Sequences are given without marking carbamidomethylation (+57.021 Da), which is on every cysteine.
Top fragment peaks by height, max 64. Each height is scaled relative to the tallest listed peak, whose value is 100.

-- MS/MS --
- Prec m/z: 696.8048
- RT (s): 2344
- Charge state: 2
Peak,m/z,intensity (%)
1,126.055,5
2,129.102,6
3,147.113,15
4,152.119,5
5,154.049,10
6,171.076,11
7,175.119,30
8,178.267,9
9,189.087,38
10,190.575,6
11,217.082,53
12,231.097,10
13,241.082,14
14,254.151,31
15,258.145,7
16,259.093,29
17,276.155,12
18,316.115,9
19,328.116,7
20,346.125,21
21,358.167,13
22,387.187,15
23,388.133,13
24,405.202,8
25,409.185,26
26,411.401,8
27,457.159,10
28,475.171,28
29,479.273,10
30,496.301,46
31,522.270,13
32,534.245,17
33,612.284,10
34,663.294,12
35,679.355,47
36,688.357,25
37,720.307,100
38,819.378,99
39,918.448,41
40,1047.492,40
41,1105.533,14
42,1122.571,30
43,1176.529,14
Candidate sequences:
- SEEEVVGEEEEK, 0.99
Error: +0.8 ppm
Intensity explained: 63%
Precursor neutral mass: 1391.595 Da
Order not shown by the fragments: S1-E2
Fragment matches: 129.102 -> y1-H2O, 147.113 -> y1, 189.087 -> a2, 217.082 -> b2, 231.097 -> int. EE-CO, 241.082 -> int. EE-H2O, 258.145 -> y2-H2O, 259.093 -> int. EE, 276.155 -> y2, 316.115 -> int. GEE, 328.116 -> b3-H2O, 346.125 -> b3, 387.187 -> y3-H2O, 405.202 -> y3, 457.159 -> b4-H2O, 475.171 -> b4, 534.245 -> y4, 663.294 -> y5, 720.307 -> y6, 819.378 -> y7, 918.448 -> y8, 1047.492 -> y9, 1176.529 -> y10

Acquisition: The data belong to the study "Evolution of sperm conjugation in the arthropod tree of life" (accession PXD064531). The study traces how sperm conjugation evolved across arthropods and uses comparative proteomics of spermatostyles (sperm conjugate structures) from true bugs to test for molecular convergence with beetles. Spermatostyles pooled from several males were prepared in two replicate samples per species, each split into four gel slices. Spermatostyles microdissected from seminal vesicles, sperm removed, solubilised in Laemmli buffer, separated by SDS-PAGE into 4 slices, in-gel trypsin digestion; nanoLC C18 90 min gradient on Orbitrap Fusion Lumos, data-dependent top-20 CID MS/MS. Recorded for this sample: organism: Cuerna striata; material: spermatostyles (pooled from several males); extract: SDS-PAGE gel slice, in-gel tryptic digest; fraction: gel slice 3. Peptides were produced with trypsin as the protease. What were the spectra measured on? Orbitrap Fusion Lumos.